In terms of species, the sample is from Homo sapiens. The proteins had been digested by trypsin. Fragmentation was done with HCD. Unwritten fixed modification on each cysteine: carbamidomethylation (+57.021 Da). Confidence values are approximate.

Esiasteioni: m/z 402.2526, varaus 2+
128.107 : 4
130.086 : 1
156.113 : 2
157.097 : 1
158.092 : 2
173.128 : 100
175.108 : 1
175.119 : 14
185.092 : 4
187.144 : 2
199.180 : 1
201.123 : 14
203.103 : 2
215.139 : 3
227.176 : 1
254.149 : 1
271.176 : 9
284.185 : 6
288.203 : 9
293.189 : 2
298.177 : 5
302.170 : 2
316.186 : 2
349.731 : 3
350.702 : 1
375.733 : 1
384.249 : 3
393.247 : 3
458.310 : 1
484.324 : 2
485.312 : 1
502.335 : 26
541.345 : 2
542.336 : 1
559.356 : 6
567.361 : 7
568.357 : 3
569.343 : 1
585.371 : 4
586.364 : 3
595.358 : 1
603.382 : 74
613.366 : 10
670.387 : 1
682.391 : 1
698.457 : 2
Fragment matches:
175.119	y1
288.203	y2
502.335	y4
603.382	y5
201.123	b2
302.170	b3
158.092	y1-NH3
271.176	y2-NH3
484.324	y4-H2O
485.312	y4-NH3
585.371	y5-H2O
293.189	y5-H2O++
698.457	y6-H2O
349.731	y6-H2O++
173.128	a2
393.247	prec-H2O++
175.108	TT-CO internal
185.092	TT-H2O internal
187.144	LT-CO internal
199.180	LL-CO internal
203.103	TT internal
215.139	LT internal
227.176	LL internal
298.177	LTT-H2O internal
316.186	LTT internal
Putative peptide: SLTTLLR
P(correct): 90%
Mods: none | Monoisotopic mass: 802.4913 Da | Neutral mass: 802.491 Da | Order taken from the database: S1-L2, T4-L5